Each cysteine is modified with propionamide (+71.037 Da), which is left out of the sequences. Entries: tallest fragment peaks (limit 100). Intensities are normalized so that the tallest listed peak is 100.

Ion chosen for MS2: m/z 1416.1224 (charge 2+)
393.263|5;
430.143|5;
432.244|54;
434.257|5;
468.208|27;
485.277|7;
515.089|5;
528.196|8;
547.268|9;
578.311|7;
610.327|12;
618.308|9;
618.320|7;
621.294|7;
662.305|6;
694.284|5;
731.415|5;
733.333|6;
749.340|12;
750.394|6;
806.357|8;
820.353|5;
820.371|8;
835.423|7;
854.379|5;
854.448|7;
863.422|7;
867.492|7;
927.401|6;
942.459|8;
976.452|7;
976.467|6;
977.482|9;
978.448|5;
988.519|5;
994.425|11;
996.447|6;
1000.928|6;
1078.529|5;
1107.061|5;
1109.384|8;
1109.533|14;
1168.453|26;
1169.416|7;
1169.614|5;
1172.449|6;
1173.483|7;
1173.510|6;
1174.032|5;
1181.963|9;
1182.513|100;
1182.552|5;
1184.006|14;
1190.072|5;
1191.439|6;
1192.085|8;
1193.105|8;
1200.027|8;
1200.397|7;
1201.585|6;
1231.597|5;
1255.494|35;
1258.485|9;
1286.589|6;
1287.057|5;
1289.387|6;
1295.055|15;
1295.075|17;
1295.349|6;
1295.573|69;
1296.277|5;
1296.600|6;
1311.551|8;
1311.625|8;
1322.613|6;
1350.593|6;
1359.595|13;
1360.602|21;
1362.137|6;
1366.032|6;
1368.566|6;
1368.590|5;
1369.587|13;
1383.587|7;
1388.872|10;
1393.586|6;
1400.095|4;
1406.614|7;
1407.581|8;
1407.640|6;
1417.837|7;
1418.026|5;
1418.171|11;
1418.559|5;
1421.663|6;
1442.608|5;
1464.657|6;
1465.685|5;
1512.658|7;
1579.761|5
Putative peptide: (ac)-AEPQPPSGGLTDEAALSCCSDADPSTK - 0.99
PTMs: acetylation on the N-terminus
Molecular formula: C115H183N31O48S2
Calculated mass: 2830.2273 Da
Precursor error: +1.0 ppm
Intensity explained: 38%
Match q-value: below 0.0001
Protein: Lactoylglutathione lyase (GLO1, Q04760)
Position in protein: 2-28
Matched peaks: 1182.51 y23^2, 432.24 y4, 1255.49 y11, 468.21 b4, 1168.45 y10, 1295.08 y25^2, 1359.60 y26^2, 749.34 b7, 994.43 y9, 618.31 y6, 547.27 y5, 1407.58 prec-NH3^2, 806.36 b8, 820.37 y8, 1173.51 y23-H2O^2, 733.33 y7, 976.47 b10, 1368.57 y12, 662.31 b6, 820.35 y15^2

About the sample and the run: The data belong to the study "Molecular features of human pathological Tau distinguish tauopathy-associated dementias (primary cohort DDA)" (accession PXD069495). Source organism: Homo sapiens. The sample: material: cerebral cortex; clinical group: chronic traumatic encephalopathy; extract: sarkosyl-insoluble fraction. Enzymatic digestion was performed using trypsin. Instrument = timsTOF Pro.